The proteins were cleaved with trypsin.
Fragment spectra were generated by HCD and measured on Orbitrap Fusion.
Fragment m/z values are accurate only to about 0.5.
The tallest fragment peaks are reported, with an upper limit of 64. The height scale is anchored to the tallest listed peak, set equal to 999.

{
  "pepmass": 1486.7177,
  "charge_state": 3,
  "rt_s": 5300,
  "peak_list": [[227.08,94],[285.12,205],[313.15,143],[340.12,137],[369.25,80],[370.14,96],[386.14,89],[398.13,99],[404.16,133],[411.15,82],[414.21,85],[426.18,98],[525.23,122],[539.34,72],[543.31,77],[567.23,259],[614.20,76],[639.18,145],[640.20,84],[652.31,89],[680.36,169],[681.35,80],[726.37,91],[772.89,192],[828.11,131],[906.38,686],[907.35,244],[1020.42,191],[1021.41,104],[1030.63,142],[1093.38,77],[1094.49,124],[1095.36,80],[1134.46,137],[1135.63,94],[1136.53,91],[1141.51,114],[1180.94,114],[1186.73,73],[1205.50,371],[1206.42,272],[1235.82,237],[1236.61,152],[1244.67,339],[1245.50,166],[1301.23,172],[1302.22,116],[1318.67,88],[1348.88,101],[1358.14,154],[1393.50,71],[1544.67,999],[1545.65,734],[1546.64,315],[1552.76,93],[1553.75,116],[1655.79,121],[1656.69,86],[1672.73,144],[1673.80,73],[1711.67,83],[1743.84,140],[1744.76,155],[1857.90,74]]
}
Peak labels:
y3+ 404.16
y4+ 567.23
y5+ 680.36
y7+ 906.38
y8+ 1020.42
y9+ 1134.46
y10+ 1205.50
y11+ 1318.67
y13+ 1544.67
y13++ 772.89
y14+ 1672.73
y15+ 1743.84
b3+ 285.12
b4+ 398.13
b10+ 1093.38
b15+ 1711.67
b18++ 1030.63
b19++ 1094.49
b22++ 1244.67
b23++ 1301.23
b24++ 1358.14
b25++ 1393.50
y3-H2O+ 386.14
y14-NH3+ 1655.79
b16-NH3+ 1857.90
a4+ 370.14
y5+ isotope 681.35
y7+ isotope 907.35
y8+ isotope 1021.41
y10+ isotope 1206.42
y13+ isotope 1545.65
y14-NH3+ isotope 1656.69
y15+ isotope 1744.76
Possible sequences:
1. VGQIDGEAWHQFSQQYNAQTQALLAQPEIANNPELYQEK selected as M+1 - tentative
2. VGQIDGEAWHQFSQQYNAQTQALLAQ(deam)PEIANNPELYQEK - speculative
The 1 Da shift has two readings: isotope or deamidation.